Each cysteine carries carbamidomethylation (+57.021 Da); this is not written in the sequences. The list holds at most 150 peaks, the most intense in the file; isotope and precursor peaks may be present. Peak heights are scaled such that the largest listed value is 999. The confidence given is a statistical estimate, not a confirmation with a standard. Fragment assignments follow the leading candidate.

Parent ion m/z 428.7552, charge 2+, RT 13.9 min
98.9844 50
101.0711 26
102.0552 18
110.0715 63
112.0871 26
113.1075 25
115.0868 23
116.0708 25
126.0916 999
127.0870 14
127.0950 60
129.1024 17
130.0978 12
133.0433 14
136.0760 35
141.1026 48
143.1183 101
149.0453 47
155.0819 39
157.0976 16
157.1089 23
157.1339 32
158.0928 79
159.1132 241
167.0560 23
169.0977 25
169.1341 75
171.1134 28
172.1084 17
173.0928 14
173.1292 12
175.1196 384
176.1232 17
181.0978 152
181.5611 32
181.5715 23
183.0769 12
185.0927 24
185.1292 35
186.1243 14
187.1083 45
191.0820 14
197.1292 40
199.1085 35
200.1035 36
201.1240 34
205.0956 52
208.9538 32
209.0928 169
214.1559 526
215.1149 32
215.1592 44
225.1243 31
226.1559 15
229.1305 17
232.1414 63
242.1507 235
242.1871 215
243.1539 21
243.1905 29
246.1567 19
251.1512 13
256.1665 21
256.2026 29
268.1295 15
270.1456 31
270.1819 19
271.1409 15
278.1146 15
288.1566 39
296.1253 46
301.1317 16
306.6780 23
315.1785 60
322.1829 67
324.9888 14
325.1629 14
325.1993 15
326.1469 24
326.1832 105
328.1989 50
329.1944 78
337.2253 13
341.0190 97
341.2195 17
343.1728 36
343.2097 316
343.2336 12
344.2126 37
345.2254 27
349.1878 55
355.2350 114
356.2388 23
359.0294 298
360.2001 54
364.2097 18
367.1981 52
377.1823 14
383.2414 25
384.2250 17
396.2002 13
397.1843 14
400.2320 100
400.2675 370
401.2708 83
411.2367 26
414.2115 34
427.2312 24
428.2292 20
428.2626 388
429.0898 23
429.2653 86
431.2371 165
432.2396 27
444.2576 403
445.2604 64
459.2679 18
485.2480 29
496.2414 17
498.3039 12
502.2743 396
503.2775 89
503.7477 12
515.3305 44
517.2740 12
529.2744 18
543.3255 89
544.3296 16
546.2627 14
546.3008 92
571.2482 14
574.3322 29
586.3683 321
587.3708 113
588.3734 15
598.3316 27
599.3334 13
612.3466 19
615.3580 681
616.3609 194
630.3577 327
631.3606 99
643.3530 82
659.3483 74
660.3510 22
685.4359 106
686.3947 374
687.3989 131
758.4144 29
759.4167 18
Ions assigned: 175.1196 (y1), 232.1414 (y2), 360.2001 (y3), 431.2371 (y4), 502.2743 (y5), 615.3580 (y6), 686.3947 (y7), 242.1507 (b2), 355.2350 (b3), 157.1089 (y1-H2O), 158.0928 (y1-NH3), 215.1149 (y2-NH3), 343.1728 (y3-NH3), 414.2115 (y4-NH3), 485.2480 (y5-NH3), 598.3316 (y6-NH3), 225.1243 (b2-NH3), 337.2253 (b3-H2O), 143.1183 (a1), 214.1559 (a2), 256.1665 (internal ALA), 271.1409 (internal AAQ), 384.2250 (internal LAAQ), 101.0711 (imm Q), 112.0871 (imm R-NH3), 126.0916 (imm K(ac)-NH3), 127.0950 (imm K(ac)-NH3 iso1), 176.1232 (y1 iso1), 215.1592 (a2 iso1), 243.1539 (b2 iso1), 356.2388 (b3 iso1), 432.2396 (y4 iso1), 503.2775 (y5 iso1), 599.3334 (y6-NH3 iso1), 616.3609 (y6 iso1), 687.3989 (y7 iso1)
Possible identities:
1) K[+42.0106]ALAAQGR: probable, 95%
2) [+42.0106]-KALAAQGR: unlikely, 5%
Modified residues: acetylation on K1
Molecular formula: C36H65N13O11
Theoretical neutral mass: 855.4927 Da
Explained intensity: 43%
Backbone bonds with an ion: 7 of 7
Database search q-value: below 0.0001
From protein: General amino-acid permease GAP1 (GAP1, P19145)
Residues: 476-483
Organism: Saccharomyces cerevisiae
Measured neutral mass: 855.496 Da
Probably mixed in: EPSVTPAR (2+), giving 246.1567 (y2), 343.2097 (y3), 444.2576 (y4), 543.3255 (y5), 630.3577 (y6)

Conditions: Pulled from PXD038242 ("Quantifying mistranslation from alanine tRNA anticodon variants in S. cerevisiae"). Biological source: Saccharomyces cerevisiae. The digest was prepared with trypsin. Instrument used: Orbitrap Eclipse. Fragmentation used: HCD.